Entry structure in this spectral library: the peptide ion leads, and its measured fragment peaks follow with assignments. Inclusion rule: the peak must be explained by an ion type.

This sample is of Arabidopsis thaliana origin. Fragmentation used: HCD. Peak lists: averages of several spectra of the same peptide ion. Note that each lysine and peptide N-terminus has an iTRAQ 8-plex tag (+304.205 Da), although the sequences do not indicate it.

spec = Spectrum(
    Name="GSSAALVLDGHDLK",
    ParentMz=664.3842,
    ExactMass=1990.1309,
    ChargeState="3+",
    masses=[110.071,305.208,310.114,362.230,425.142,449.264,451.311,518.280,536.294,579.333,589.321,607.331,650.366,678.367,791.455],
    heights=[100,8,20,17,10,7,11,10,12,10,7,32,8,57,9],
    annotation=["imm. H","intact tag","int DGH","b1","int DGHD","b2","y1","b3-H2O","b3","a4","b4-H2O","b4","a5","b5","b6"]
)
How sure: 99%

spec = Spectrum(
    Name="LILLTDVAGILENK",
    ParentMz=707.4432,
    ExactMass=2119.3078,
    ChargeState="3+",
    masses=[305.207,390.294,418.291,451.315,565.356,644.463,645.455,694.406,757.544,807.479,973.625],
    heights=[21,15,98,67,22,100,23,18,29,15,32],
    annotation=["intact tag","a1","b1","y1","y2","b3","b3 isotope","y3","b4","y4","b6"]
)
How sure: 99%

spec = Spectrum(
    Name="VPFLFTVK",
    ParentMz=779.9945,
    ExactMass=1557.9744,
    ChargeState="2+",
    masses=[305.210,358.212,376.282,404.277,451.315,505.281,550.383,648.400,651.431,798.500,1155.702],
    heights=[29,40,32,100,42,6,14,6,11,7,6],
    annotation=["intact tag","int PFL","a1","b1","y1","int PFLF","y2","b3","y3","y4","y7"]
)
How sure: 99%

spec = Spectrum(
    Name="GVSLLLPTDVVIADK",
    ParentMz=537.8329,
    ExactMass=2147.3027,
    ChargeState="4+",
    masses=[171.113,199.107,296.123,314.134,362.230,413.202,433.302,451.313,461.297,512.268,530.320,548.329,566.341,633.417,637.378,643.404,661.414,750.466,774.497,887.587],
    heights=[13,14,35,100,37,38,15,46,34,12,51,67,19,15,26,20,63,15,48,16],
    annotation=["int PT-CO","int PT","int PTD-H2O","int PTD","b1","int PTDV","a2","y1","b2","int PTDVV","b3-H2O","b3","y2","a4","y3","b4-H2O","b4","y4","b5","b6"]
)
How sure: 99%

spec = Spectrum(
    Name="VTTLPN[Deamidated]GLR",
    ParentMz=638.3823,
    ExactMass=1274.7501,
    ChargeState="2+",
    masses=[143.118,158.092,171.113,175.119,213.087,270.108,271.175,279.155,305.208,328.198,345.224,376.281,383.192,404.278,442.240,443.225,460.251,487.316,505.327,540.278,557.304,588.365,606.372,771.433,872.481],
    heights=[9,13,3,48,4,6,5,3,3,6,100,5,4,14,6,6,17,3,4,12,17,5,4,5,10],
    annotation=["int GL-CO","y1-NH3","int GL","y1","int PN[Deamidated]","int PN[Deamidated]G","y2-NH3","y5++","intact tag","y3-NH3","y3","a1","int LPN[Deamidated]G","b1","y4-H2O","y4-NH3","y4","b2-H2O","b2","y5-NH3","y5","b3-H2O","b3","y7","y8"]
)
How sure: 99%

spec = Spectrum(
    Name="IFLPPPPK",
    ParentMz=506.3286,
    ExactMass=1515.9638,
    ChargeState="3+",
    masses=[167.118,195.113,274.687,305.210,323.213,371.740,390.298,418.293,451.314,537.365,548.367,565.361,645.420,650.451,678.445,742.471],
    heights=[9,8,24,16,37,10,14,100,41,23,56,98,28,11,41,8],
    annotation=["int PP-CO","int PP","y2++","intact tag","y3++","y4++","a1","b1","y1","a2","y2","b2","y3","a3","b3","y4"]
)
How sure: 99%